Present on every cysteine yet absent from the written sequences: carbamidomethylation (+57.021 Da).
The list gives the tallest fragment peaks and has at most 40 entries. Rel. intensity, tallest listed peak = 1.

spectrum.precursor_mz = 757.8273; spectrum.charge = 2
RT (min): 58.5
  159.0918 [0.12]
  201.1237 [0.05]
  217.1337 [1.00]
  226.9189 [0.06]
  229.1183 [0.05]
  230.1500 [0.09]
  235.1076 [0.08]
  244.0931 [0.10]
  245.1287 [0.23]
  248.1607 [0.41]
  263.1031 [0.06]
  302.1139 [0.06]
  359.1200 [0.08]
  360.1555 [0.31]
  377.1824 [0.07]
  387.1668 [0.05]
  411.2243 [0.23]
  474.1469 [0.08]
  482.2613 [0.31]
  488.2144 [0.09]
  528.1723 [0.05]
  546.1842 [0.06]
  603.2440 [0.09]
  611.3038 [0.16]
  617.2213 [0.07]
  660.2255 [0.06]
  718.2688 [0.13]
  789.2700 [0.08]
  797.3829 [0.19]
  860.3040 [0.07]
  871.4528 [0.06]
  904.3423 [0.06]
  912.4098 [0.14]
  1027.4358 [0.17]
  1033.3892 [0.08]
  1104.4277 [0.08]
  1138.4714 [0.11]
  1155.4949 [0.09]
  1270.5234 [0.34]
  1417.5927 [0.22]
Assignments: 248.1607: y2+; 411.2243: y3+; 482.2613: y4+; 611.3038: y5+; 797.3829: y6+; 912.4098: y7+; 1027.4358: y8+; 1155.4949: y9+; 1270.5234: y10+; 1417.5927: y11+; 245.1287: b2+; 360.1555: b3+; 488.2144: b4+; 603.2440: b5+; 718.2688: b6+; 904.3423: b7+; 1033.3892: b8+; 1104.4277: b9+; 230.1500: y2-H2O+; 1138.4714: y9-NH3+; 217.1337: a2+; 235.1076: internal AY; 244.0931: internal DQ; 263.1031: internal FD; 302.1139: internal DW; 359.1200: internal DQD; 387.1668: internal WEA; 474.1469: internal DQDD; 546.1842: internal DDWE; 159.0918: immonium W
Best hit: PFDQDDWEAYTK
Reliability: 99%
Modifications: none | Theoretical neutral mass: 1513.6361 Da | Error: +2.6 ppm | Matched intensity: 89% | Protein match: Enolase (O02654)

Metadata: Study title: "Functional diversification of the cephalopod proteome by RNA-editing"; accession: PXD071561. The sample was sourced from Doryteuthis pealeii. Protein digestion was performed with trypsin. Spectra from Orbitrap Exploris 480, fragmentation method HCD.